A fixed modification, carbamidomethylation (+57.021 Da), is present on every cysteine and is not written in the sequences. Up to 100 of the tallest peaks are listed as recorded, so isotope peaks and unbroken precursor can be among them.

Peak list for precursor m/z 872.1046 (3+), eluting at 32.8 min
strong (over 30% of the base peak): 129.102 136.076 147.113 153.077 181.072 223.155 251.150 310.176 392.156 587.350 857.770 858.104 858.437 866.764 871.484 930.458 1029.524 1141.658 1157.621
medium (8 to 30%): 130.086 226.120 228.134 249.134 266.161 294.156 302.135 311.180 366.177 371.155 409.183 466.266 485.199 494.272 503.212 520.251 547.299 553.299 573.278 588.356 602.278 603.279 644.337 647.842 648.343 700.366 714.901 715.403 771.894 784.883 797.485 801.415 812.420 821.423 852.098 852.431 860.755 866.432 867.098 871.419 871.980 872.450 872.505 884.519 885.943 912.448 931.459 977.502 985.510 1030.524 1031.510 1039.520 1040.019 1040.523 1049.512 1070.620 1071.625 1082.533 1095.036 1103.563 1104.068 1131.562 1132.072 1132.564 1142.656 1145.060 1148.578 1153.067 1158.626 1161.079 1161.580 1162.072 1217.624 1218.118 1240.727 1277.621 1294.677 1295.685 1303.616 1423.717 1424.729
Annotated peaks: y(2) 310.176, b(1) 181.072, y(9) 1029.524, y(1)-H2O 129.102, a(1) 153.077, y(1) 147.113, p-NH3 3+ isotope 866.764, Y immonium 136.076, y(8) 930.458, y(10) 1157.621, y(18) 2+ 1039.520, y(20) 2+ isotope 1161.580, y(18) 2+ isotope 1040.019, y(9) isotope 1030.524, b(2) 294.156, y(11) 2+ 647.842, y(20) 2+ 1161.079, y(11) 1294.677, y(7) 801.415, y(19) 2+ isotope 1104.068, y(1)-NH3 130.086, y(5) 553.299, y(4) 466.266, y(21) 2+ isotope 1218.118, p-NH3 3+ 2nd isotope 867.098, y(12) 1423.717, y(21) 2+ 1217.624, internal-VEH 366.177, y(11) 2+ isotope 648.343, a(2) 266.161, b(3) 409.183, y(6) 700.366, b(4)-NH3 520.251, internal-VEHK 494.272, y(8) isotope 931.459, p-NH3 3+ 866.432, y(19) 2+ 1103.563, b(17) 2+ 1031.510, y(10) isotope 1158.626, y(20) 2+ 2nd isotope 1162.072, y(11) isotope 1295.685, b(13)-NH3 2+ 784.883, y(12) isotope 1424.729, y(18) 2+ 2nd isotope 1040.523, y(8)-H2O 912.448, y(2) isotope 311.180
Candidates, best first:
#1 [Carbamyl]-HLDKAQQNNVEHKVETFSGVYK (prob. 0.99)
Modifications: carbamylation on the N-terminus
Formula: C114H176N34O37
Intensity explained: 53%
Protein match: Small ribosomal subunit protein eS7 (RPS7, P62081)
Precursor neutral mass: 2613.292 Da
Stretches of unproven order: A5-V10, G19-V20

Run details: The sample was sourced from Homo sapiens. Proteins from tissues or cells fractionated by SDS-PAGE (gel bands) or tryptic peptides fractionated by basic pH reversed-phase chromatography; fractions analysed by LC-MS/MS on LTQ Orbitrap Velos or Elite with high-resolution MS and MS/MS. The experiment used HCD for fragmentation.